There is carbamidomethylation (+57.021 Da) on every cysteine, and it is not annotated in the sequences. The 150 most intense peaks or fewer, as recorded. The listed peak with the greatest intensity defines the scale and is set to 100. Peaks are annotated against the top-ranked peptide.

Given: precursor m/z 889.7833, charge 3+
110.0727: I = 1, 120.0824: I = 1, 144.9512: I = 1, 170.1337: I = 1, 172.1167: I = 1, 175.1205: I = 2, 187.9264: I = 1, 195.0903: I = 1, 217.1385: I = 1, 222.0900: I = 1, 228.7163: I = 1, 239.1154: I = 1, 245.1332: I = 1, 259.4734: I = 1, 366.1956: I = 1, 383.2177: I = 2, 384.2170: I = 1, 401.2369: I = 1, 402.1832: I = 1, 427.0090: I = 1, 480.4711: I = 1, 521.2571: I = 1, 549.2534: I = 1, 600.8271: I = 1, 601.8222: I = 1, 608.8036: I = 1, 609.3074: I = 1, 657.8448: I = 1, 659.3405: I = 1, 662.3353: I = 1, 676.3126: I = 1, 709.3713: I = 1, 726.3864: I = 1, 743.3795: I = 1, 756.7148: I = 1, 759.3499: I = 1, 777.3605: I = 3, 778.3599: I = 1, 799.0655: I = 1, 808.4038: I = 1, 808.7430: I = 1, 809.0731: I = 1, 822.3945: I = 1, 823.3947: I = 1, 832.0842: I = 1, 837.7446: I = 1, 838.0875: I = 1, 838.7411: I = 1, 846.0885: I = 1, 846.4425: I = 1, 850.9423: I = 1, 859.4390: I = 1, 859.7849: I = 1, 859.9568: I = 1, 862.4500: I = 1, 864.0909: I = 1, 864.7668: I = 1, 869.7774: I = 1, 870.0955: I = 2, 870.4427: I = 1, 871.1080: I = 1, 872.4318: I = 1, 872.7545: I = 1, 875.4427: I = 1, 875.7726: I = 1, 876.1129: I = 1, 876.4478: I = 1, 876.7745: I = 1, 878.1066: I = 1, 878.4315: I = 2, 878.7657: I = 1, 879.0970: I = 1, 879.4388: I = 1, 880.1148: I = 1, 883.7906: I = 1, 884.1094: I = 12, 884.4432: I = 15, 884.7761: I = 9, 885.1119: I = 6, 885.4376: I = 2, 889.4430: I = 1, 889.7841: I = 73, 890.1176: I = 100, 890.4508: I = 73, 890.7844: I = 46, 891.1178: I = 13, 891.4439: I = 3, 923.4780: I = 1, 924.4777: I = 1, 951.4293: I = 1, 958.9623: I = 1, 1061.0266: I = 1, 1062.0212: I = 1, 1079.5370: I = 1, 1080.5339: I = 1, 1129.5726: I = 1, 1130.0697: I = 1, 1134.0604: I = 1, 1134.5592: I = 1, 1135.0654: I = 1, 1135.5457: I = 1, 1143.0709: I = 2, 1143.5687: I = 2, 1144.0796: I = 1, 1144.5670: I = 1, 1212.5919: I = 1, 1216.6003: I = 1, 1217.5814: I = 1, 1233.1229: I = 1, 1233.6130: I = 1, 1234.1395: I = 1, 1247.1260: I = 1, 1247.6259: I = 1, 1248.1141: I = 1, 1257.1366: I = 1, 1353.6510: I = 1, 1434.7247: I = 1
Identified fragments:
110.07	Imm-H
120.08	Imm-F
175.12	y1
217.14	a2
245.13	b2
366.20	y3-NH3
383.22	y3
384.22	y3 M+1
401.24	b3
600.83	b9 2+
608.80	y9 2+
609.31	y9 2+ M+1
657.84	b10 2+
659.34	y5
726.39	b11 2+
808.40	y18 3+
808.74	y18 3+ M+1
809.07	y18 3+ M+2
822.39	y6
823.39	y6 M+1
883.79	precursor-H2O 3+
884.11	precursor-NH3 3+
884.44	precursor-NH3 3+ M+1
884.78	precursor-NH3 3+ M+2
885.11	precursor-NH3 3+ M+3
889.78	precursor 3+
890.12	precursor 3+ M+1
890.45	precursor 3+ M+2
890.78	precursor 3+ M+3
923.48	b14 2+
951.43	y7
958.96	y14-NH3 2+
1079.54	y8
1080.53	y8 M+1
1134.06	y17 2+
1134.56	y17 2+ M+1
1135.07	y17 2+ M+2
1143.07	b17 2+
1143.57	b17 2+ M+1
1144.08	b17 2+ M+2
1216.60	y9
1247.13	b19 2+
1247.63	b19 2+ M+1
1353.65	y10
1434.72	b11-NH3
Candidate: MLRFSVFYRNHHKEYFQ[+0.9840]HAR
Est. probability: 0.99
Mods: deamidation on Q17
Molecular formula: C123H175N37O29S
Calculated mass: 2666.3077 Da
Mass error: +7.6 ppm
Intensity explained: 87%
Protein: Phytanoyl-CoA hydroxylase-interacting protein (PHYHIP, Q92561)
Position in protein: 134-153
Residues the ladder does not order: M1-L2, F4-R9, F16-Q17, H18-A19

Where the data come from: The sample analysed here came from Homo sapiens. Cleaved with trypsin. The data were collected using HCD fragmentation.